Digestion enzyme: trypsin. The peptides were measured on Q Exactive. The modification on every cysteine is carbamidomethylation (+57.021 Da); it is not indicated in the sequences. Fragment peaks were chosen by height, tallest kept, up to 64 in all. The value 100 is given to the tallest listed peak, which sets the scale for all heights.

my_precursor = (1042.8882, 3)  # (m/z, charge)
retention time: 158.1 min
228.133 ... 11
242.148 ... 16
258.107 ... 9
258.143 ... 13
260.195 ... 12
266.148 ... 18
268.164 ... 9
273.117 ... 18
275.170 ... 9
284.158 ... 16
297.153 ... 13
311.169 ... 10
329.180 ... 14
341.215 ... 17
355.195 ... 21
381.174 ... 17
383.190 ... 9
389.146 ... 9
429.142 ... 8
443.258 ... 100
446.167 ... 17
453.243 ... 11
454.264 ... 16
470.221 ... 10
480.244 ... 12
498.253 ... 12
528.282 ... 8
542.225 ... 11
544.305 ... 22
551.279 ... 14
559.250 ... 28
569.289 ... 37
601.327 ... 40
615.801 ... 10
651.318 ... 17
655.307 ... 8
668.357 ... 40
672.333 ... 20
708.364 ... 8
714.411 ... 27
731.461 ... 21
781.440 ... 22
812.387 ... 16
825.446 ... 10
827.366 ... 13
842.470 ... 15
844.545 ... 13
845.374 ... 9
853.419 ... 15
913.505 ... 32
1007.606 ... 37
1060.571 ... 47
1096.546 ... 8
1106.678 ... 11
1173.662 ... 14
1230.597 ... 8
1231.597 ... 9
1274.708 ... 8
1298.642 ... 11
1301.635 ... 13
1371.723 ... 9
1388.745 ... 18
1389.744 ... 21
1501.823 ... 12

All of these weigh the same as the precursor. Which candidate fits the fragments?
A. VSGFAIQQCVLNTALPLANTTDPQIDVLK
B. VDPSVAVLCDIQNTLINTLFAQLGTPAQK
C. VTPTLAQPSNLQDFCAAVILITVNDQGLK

B; VDPSVAVLCDIQNTLINTLFAQLGTPAQK. Counting the matched b and y ions gives 1 for A, 16 for B and 1 for C.

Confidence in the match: very strong, 99%
Assignments: 228.13 (int IN) | 242.15 (int IQ) | 258.14 (y2-NH3) | 275.17 (y2) | 284.16 (a3) | 297.15 (int PAQ) | 329.18 (y3-NH3) | 341.22 (int LIN) | 355.20 (int PSVA) | 381.17 (b4-H2O) | 389.15 (int LCD) | 443.26 (y4) | 454.26 (int PSVAV) | 480.24 (b5-H2O) | 498.25 (b5) | 544.31 (y5) | 551.28 (b6-H2O) | 569.29 (b6) | 601.33 (y6) | 668.36 (b7) | 714.41 (y7) | 781.44 (b8) | 825.45 (y8-NH3) | 842.47 (y8) | 913.51 (y9) | 1060.57 (y10) | 1173.66 (y11) | 1274.71 (y12) | 1371.72 (y13-NH3) | 1388.75 (y13) | 1389.74 (y13 13C) | 1501.82 (y14)